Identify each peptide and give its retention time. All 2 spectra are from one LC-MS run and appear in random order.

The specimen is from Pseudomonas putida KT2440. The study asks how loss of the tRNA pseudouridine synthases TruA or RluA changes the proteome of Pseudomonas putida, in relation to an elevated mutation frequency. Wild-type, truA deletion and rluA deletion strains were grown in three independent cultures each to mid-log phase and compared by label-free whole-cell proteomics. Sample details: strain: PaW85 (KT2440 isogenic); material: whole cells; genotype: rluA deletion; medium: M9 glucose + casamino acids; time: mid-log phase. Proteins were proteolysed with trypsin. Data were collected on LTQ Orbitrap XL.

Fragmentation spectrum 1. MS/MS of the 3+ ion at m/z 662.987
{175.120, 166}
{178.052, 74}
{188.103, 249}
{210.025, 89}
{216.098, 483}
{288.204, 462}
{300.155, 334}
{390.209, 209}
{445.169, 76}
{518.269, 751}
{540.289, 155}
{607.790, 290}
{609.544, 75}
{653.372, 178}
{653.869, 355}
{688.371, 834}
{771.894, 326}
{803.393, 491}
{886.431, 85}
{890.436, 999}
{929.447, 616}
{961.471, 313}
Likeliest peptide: NTNDPIKNEASN[+0.9840]GLQNTR
Match confidence: 0.99
Explained peaks: y1+ (175.120), y3+ (390.209), y4+ (518.269), y6+ (688.371), y7+ (803.393), y8+ (890.436), y9+ (961.471), y14++ (771.894), y16++ (886.431), b2+ (216.098), b4+ (445.169), a2+ (188.103)
RT (min): 72.6

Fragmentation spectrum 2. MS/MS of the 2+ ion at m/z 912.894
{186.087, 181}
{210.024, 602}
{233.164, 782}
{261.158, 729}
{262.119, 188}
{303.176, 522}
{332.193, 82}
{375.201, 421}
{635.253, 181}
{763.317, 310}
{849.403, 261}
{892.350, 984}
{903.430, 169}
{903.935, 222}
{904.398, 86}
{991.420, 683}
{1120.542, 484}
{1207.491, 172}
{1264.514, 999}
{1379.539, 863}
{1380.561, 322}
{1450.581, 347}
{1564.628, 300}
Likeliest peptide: IFNADGSEVEQC[+57.0215]GN[+0.9840]GAR
Match confidence: 0.98
Explained peaks: y3+ (303.176), y6+ (635.253), y7+ (763.317), y8+ (892.350), y9+ (991.420), y11+ (1207.491), y12+ (1264.514), y13+ (1379.539), y14+ (1450.581), y15+ (1564.628), b2+ (261.158), b3+ (375.201), a2+ (233.164), NA internal (186.087), FN internal (262.119)
RT (min): 86.8